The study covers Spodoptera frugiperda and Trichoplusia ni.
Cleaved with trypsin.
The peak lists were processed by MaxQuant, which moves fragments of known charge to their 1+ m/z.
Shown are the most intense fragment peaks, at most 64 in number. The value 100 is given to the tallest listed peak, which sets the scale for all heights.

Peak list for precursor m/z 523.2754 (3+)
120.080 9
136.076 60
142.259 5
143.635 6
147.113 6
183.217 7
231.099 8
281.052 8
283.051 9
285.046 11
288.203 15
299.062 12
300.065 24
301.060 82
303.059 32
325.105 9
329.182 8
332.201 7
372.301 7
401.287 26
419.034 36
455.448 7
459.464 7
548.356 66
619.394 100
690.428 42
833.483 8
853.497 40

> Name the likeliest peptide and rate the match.
GGLTEEQYAAFLLR
Posterior probability: 99%

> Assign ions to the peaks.
120.080  immonium F
136.076  immonium Y
231.099  internal-TE
288.203  y2
329.182  b4
401.287  y3
548.356  y4
619.394  y5
690.428  y6
853.497  y7

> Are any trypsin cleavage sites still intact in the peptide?
No missed cleavages.

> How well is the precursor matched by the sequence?
+0.1 ppm, based on a calculated m/z of 523.2753.